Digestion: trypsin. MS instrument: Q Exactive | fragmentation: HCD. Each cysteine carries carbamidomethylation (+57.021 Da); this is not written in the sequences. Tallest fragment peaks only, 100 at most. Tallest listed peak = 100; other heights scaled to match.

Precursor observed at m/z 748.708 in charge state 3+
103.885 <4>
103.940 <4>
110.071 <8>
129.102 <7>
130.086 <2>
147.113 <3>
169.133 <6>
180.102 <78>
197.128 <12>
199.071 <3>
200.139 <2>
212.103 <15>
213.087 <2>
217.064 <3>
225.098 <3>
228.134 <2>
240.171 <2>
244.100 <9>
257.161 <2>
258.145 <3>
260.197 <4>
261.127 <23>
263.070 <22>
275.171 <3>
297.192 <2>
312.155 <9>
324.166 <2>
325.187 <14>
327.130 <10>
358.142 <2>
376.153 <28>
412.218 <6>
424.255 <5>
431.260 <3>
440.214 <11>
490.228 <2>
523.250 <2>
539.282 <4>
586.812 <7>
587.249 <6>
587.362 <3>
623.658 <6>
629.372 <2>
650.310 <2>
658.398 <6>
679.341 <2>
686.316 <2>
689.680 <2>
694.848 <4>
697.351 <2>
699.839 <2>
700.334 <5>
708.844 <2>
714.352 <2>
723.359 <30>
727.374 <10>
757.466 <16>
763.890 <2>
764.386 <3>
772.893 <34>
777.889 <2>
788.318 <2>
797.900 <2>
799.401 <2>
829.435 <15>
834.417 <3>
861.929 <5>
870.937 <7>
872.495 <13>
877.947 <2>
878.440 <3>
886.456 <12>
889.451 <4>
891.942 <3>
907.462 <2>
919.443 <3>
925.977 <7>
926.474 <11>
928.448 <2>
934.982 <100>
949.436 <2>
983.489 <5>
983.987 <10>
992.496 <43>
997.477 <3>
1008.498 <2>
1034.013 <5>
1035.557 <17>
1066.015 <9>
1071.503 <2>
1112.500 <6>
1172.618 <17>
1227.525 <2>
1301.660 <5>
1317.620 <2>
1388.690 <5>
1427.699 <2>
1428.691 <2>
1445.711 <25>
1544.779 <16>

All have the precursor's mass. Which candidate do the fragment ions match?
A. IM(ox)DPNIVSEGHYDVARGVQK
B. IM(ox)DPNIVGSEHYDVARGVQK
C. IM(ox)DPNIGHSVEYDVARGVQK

B, namely IM(ox)DPNIVGSEHYDVARGVQK.

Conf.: high
Annotated peaks: [(110.071, "H immonium"), (129.102, "y1-H2O"), (130.086, "y1-NH3"), (147.113, "y1"), (197.128, "b2-CH4SO"), (200.139, "int NI-CO"), (212.103, "int PN"), (213.087, "int DP"), (228.134, "int NI"), (257.161, "y2-H2O"), (258.145, "y2-NH3"), (261.127, "b2"), (263.070, "int M(ox)D"), (275.171, "y2"), (312.155, "b3-CH4SO"), (325.187, "int PNI"), (327.130, "int DPN"), (358.142, "b3-H2O"), (376.153, "b3"), (424.255, "int PNIV"), (431.260, "y4"), (440.214, "int DPNI"), (523.250, "b5-CH4SO"), (586.812, "y10++"), (587.249, "b5"), (587.362, "y5"), (623.658, "y17+++"), (658.398, "y6"), (694.848, "y12++"), (700.334, "b6"), (714.352, "y13-H2O++"), (723.359, "y13++"), (727.374, "parent-CH4SO+++"), (757.466, "y7"), (763.890, "y14-H2O++"), (764.386, "y14-NH3++"), (772.893, "y14++"), (799.401, "b7"), (829.435, "y15++"), (872.495, "y8"), (877.947, "y16-NH3++"), (886.456, "y16++"), (925.977, "y17-H2O++"), (926.474, "y17-NH3++"), (934.982, "y17++"), (983.489, "y18-H2O++"), (983.987, "y18-NH3++"), (992.496, "y18++"), (1008.498, "b10-CH4SO"), (1034.013, "y19-CH4SO++"), (1035.557, "y9"), (1066.015, "y19++"), (1172.618, "y10"), (1301.660, "y11"), (1388.690, "y12"), (1427.699, "y13-H2O"), (1428.691, "y13-NH3"), (1445.711, "y13"), (1544.779, "y14")]